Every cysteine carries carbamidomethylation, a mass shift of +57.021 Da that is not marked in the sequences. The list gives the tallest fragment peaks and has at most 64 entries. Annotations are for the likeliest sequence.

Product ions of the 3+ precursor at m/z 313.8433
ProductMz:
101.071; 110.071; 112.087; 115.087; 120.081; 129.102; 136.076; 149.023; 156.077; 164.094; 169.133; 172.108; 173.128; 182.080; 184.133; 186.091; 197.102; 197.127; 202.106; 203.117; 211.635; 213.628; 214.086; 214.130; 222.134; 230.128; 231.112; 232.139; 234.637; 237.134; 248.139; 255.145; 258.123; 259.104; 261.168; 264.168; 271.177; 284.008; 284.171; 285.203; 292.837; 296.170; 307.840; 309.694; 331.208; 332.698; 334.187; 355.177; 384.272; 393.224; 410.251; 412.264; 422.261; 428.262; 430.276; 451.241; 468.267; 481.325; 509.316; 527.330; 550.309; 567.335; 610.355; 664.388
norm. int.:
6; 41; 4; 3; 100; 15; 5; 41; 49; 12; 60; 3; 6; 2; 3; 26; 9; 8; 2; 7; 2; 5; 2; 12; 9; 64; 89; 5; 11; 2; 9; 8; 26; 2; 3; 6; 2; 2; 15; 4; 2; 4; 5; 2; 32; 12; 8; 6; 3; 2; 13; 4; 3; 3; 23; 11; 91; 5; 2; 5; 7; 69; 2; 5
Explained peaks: 156.077 is y1; 255.145 is y2; 468.267 is y4; 234.637 is y4++; 567.335 is y5; 284.171 is y5++; 664.388 is y6; 332.698 is y6++; 222.134 is y6+++; 237.134 is y2-H2O; 451.241 is y4-NH3; 550.309 is y5-NH3; 258.123 is b2-H2O; 355.177 is b3-H2O; 334.187 is b6-H2O++; 101.071 is a1; 248.139 is a2; 307.840 is precursor-H2O+++; 169.133 is int PV-CO; 197.127 is int PV; 214.130 is int GR; 410.251 is int PVGR; 412.264 is int VGRV; 509.316 is int PVGRV; 110.071 is imm(H); 112.087 is imm(R-NH3); 120.081 is imm(F)
Assignment: QFPVGRVH [firm]
Mods: none | Elemental formula: C43H66N14O10 | Error: -0.6 ppm | Bonds covered: 5 of 7 | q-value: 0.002 | Cleavage: one end was not made by the enzyme

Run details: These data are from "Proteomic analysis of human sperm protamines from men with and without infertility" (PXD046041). The sample under study is from Homo sapiens. Enzyme: chymotrypsin. Data acquired on Orbitrap Fusion Lumos.